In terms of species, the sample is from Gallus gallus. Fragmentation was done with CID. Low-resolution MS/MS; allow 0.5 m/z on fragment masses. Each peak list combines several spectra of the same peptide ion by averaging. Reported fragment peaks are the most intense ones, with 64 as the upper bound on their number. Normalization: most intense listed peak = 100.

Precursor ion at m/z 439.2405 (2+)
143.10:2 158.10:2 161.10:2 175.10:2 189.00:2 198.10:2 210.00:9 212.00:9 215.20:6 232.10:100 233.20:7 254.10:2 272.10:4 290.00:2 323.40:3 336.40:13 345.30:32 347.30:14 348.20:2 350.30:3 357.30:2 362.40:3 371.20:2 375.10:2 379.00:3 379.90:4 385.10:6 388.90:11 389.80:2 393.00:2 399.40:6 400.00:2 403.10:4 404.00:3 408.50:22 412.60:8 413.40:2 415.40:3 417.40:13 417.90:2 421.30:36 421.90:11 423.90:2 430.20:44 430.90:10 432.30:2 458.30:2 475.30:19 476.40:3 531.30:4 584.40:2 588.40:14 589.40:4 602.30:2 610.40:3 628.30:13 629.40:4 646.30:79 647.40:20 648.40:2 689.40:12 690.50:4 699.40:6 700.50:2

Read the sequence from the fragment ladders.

The precursor ion at m/z 439.2405 carries charge 2+, so its neutral mass is 876.466 Da.

y series, reading in from the C-terminus, initial value water plus a proton (19.018):
y1 175.10: +156.08 = R
y2 232.10: +57.00 = G
y3 347.30: +115.20 = D
y4 475.30: +128.00 = K/Q
y5 588.40: +113.10 = L/I
y6 689.40: +101.00 = T
Remaining mass between the last y ion and MH+: 188.07 = a gap that may be G + M, or S + T (this step gives no order)

Series: b; read from: N-terminus; start: a proton (1.007):
b2 189.00: +187.99 = a gap that may be G + M, or S + T (this step gives no order)
b4 403.10: +214.10 = a gap that may be D + V, or L/I + T (this step gives no order)
b5 531.30: +128.20 = K/Q
b6 646.30: +115.00 = D
Subtracting water and the last b ion from MH+: 213.16 = a gap that may be G + R, or N + V (this step gives no order)

The steps fix <gap 187.99>TL(K/Q)DGR, where a mass stands for residues that they leave open. Leu and Ile weigh the same, so both are written L.

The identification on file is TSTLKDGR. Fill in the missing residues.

TS accounts for the 187.99 gap (calc. 188.080).
Total: 876.466 Da calculated, 876.466 Da from the precursor.

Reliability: 99%
Ion assignments:
175.10: y1
232.10: y2
347.30: y3
475.30: y4
588.40: y5
689.40: y6
345.30: y6²⁺
388.90: y7²⁺
189.00: b2
403.10: b4
531.30: b5
646.30: b6
215.20: y2-NH3
458.30: y4-NH3
336.40: y6-H2O²⁺
272.10: b3-H2O
628.30: b6-H2O
430.20: prec-H2O²⁺
476.40: y4 iso1
589.40: y5 iso1
647.40: b6 iso1
690.50: y6 iso1